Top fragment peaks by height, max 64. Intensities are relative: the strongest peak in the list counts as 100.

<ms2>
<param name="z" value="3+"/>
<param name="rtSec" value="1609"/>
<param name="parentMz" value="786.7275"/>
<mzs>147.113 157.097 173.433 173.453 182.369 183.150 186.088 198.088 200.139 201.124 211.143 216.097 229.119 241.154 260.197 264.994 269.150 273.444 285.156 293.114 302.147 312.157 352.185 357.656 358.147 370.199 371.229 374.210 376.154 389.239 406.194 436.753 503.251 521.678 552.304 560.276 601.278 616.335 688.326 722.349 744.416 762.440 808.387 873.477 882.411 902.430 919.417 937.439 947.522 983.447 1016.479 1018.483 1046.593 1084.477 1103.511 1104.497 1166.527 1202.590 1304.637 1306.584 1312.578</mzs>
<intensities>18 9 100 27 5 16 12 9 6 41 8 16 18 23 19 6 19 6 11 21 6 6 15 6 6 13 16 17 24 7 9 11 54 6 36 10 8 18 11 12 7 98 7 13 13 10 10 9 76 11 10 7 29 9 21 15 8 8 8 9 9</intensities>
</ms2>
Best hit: DLM(+15.99)SQKYTGGSQVGQPIYEIK
Conf.: very high
PTMs: oxidation on M3
Theoretical neutral mass: 2357.1573 Da
Mass error: +1.4 ppm
Backbone bonds with an ion: 11 of 20
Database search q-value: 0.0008
Species: Clostridioides difficile
Neutral mass: 2357.161 Da
Residues the ladder does not order: D1-L2, S4-Y7, G9-Q12, G14-Q15, P16-I17
Assigned peaks:
147.113,y1
157.097,int(VG)
183.150,int(PI-CO)
186.088,int(GQ)
198.088,int(SQ-H2O)
201.124,a2
211.143,int(PI)
216.097,int(SQ)
229.119,b2
260.197,y2
285.156,int(QVG)
293.114,int(YE)
312.157,b3-CH4SO
358.147,b3-H2O
371.229,y3-H2O
374.210,int(PIY)
376.154,b3
389.239,y3
436.753,y7-H2O²⁺
503.251,int(PIYE)
552.304,y4
616.335,int(PIYEI)
762.440,y6
873.477,y7-NH3
882.411,b7
947.522,y8
983.447,b8
1046.593,y9
1166.527,b11-H2O
1312.578,b12

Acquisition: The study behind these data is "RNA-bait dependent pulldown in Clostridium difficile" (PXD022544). The sample under study is from Clostridioides difficile 630. The enzyme used for digestion was trypsin. Mass spectrometer: Orbitrap Fusion. Fragmentation method: HCD.